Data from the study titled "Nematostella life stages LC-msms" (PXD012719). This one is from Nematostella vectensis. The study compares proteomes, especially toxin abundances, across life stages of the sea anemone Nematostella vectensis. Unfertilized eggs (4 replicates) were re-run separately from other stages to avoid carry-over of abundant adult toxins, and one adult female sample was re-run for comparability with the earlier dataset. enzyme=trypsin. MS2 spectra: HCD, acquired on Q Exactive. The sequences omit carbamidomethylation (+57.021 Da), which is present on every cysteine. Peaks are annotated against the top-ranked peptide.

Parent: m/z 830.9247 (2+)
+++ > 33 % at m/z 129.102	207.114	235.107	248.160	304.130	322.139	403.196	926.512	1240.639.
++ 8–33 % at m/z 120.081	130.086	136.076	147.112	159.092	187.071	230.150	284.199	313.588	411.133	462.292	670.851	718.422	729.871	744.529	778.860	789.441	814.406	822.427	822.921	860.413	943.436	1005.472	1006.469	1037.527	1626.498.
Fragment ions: 147.112 is y1+ +K, 248.160 is y2+ +T, 462.292 is y4+ +TL, 789.441 is y7+ +AQQ, 926.512 is y8+ +H, 1240.639 is y10+ +WQ, 235.107 is b2+ +AY, 322.139 is b3+ +S, 943.436 is b8+, 129.102 is y1-H2O+, 130.086 is y1-NH3+, 230.150 is y2-H2O+, 1037.527 is y9-NH3+, 304.130 is b3-H2O+, 403.196 is b4-H2O+, 207.114 is a2+, 136.076 is immonium Y, 159.092 is immonium W
Proposed sequence: AYSVWQHAQQTLTK [confident]
Molecular formula: C75H113N21O22
Precursor mass error: -1.2 ppm
Share of listed intensity explained: 72%
Bond coverage: 9 of 13
Taxon: Nematostella vectensis
Measured neutral mass: 1659.835 Da
Residues the ladder does not order: A1-Y2, W5-Q6, T11-L12